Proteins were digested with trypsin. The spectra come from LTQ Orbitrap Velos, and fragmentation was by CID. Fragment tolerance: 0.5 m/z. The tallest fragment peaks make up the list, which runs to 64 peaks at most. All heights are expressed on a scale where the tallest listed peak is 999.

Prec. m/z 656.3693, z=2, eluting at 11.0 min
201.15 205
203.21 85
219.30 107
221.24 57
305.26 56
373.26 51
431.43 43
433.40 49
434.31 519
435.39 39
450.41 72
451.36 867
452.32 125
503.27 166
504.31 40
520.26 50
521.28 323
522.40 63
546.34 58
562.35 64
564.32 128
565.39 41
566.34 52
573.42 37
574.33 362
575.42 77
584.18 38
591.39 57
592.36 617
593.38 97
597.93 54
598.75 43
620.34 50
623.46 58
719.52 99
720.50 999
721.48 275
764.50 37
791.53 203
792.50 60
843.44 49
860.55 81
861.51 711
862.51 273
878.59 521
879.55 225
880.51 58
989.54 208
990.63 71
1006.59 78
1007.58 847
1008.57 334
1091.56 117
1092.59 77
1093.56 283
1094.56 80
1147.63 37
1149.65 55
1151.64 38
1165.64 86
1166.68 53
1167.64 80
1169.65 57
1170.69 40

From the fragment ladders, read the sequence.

With a charge of 2+, the precursor at m/z 656.3693 amounts to 1310.724 Da as a neutral molecule.

Beginning at water plus a proton (19.018), read the y ions from the C-terminus:
y1 451.36: +432.34 = K(+304.21)
y2 566.34: +114.98 = D
y3 623.46: +57.12 = G
y4 720.50: +97.04 = P
y5 791.53: +71.03 = A
y6 878.59: +87.06 = S
Mass difference, last y ion to MH+: 433.14 = E with the terminal +304.21

From a start of one proton (1.007), the b ions read from the N-terminal end:
b1 434.31: +433.30 = E with the terminal +304.21
b2 521.28: +86.97 = S
b3 592.36: +71.08 = A
b(n) 861.51: +269.15 = a gap that fits L/I + R (order open)
The whole peptide (MH+ - H2O) lies 432.21 above the last b ion, matching K(+304.21)

Peptide matched to the spectrum: (itraq8)-ESAPGDK(itraq8), computed mass 1310.729 Da.

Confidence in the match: high
Matched peaks: 720.50 y4 | 451.36 y1 | 861.51 b6 | 592.36 b3 | 878.59 y6 | 434.31 b1 | 574.33 b3-H2O | 521.28 b2 | 721.48 y4 13C | 862.51 b6 13C | 879.55 y6 13C | 791.53 y5 | 503.27 b2-H2O | 564.32 a3 | 452.32 y1 13C | 593.38 b3 13C | 860.55 y6-H2O | 575.42 b3-H2O 13C | 522.40 b2 13C | 792.50 y5 13C | 623.46 y3 | 566.34 y2 | 843.44 b6-H2O | 433.40 y1-H2O | 435.39 b1 13C